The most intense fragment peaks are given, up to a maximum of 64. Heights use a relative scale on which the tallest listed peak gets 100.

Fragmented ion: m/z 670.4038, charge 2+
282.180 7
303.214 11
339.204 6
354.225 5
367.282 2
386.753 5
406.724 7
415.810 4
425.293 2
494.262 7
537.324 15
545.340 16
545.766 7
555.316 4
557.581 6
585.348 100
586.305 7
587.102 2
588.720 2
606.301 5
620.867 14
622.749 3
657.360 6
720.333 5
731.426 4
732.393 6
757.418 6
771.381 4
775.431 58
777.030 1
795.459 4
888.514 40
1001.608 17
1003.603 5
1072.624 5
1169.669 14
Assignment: VAPALITELEKR
Confidence in the match: 0.99
PTMs: none
Precursor error: +4.4 ppm
Share of listed intensity explained: 69%
Bonds covered: 7 of 11
Neutral mass: 1338.793 Da
Fragment annotation: 282.180 int. PAL, 303.214 y2, 339.204 b4, 545.340 y4, 585.348 y10(2+), 620.867 y11(2+), 657.360 y5-NH3, 757.418 y6-H2O, 775.431 y6, 795.459 b8, 888.514 y7, 1001.608 y8

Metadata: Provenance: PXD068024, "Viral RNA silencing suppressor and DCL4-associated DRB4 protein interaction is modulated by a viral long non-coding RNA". The sample comes from Nicotiana benthamiana. Sample details: material: leaf; treatment: TurboID-EYFP-p14 (bait); extract: streptavidin enrichment of biotinylated proteins; dose: 200 µM biotin; time: 40 h post-infiltration plus 6 h biotin; method: timsTOF Pro 2, DDA. The sample was digested using trypsin.